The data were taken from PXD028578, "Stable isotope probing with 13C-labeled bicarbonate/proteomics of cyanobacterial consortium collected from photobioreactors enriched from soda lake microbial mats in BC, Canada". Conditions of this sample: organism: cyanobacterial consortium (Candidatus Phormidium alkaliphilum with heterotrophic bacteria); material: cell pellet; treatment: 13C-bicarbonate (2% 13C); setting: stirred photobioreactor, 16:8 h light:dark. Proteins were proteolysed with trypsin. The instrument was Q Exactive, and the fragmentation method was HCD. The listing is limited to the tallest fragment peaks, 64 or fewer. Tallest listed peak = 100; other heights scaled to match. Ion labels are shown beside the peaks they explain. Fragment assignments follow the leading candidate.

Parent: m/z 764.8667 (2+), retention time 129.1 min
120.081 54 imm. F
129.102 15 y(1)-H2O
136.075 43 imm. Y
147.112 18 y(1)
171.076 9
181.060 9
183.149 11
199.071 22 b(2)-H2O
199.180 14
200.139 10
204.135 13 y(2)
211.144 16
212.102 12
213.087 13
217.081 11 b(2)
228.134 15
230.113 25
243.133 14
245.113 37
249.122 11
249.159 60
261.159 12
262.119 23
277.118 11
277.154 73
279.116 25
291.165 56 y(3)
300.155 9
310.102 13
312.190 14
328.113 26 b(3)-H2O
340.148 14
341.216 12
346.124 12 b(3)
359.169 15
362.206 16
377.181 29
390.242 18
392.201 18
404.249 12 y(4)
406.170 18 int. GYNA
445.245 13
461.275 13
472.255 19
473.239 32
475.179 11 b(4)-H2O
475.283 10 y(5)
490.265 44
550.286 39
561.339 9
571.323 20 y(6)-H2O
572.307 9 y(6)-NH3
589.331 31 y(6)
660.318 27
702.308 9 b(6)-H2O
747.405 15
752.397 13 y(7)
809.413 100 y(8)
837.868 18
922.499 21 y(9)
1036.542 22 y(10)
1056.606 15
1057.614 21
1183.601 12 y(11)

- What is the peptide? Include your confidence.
    ESEFNIGYNAISGK (99%)

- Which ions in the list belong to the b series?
  b2 and b3.

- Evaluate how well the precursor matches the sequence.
  That is an error of -1.1 ppm, since the calculated m/z is 764.8675.